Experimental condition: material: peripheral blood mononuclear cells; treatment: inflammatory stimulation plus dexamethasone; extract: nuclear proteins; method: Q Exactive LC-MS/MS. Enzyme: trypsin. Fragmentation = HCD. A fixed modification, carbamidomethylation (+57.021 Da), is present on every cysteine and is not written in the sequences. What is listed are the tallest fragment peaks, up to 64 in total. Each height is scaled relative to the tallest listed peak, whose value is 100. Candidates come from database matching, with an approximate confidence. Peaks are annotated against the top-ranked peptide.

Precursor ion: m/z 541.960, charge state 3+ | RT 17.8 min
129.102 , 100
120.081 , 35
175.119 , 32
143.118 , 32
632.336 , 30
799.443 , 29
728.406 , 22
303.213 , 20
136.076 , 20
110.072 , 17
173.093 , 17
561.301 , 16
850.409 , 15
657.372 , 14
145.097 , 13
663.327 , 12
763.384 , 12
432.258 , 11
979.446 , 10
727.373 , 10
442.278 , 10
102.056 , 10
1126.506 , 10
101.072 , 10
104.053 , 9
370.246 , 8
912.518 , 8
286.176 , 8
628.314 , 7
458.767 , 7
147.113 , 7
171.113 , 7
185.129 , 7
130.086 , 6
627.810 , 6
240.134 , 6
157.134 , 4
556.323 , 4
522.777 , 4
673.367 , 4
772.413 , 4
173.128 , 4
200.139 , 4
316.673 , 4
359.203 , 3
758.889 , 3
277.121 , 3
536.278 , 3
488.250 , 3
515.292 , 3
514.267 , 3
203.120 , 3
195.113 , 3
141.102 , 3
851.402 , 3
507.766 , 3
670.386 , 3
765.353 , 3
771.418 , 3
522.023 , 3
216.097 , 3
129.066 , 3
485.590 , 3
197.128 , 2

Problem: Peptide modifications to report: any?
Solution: No, nothing to report.

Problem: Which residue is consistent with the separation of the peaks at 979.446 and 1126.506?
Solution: Gap 147.060: phenylalanine (F), residue mass 147.068.

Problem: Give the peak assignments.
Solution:
y1 +R 175.119
y2 +K 303.213
y3 +E 432.258
y4 +E 561.301
y5 +A 632.336
y5++ 316.673
y6 +M 763.384
y7 +S 850.409
y8 +E 979.446
y9 +F 1126.506
y10++ +K 627.810
y11++ +A 663.327
y12++ +K 727.373
b2 +GL 171.113
b4 +KA 370.246
b3-H2O++ 141.102
b9-NH3++ 488.250
a2 143.118
parent-NH3+++ 536.278
internal KA 200.139
internal FE 277.121
immonium E 102.056
immonium M 104.053
immonium F 120.081
y10++ iso1 628.314

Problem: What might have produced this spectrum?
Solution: GLKAKFESMAEEKR, good, 90%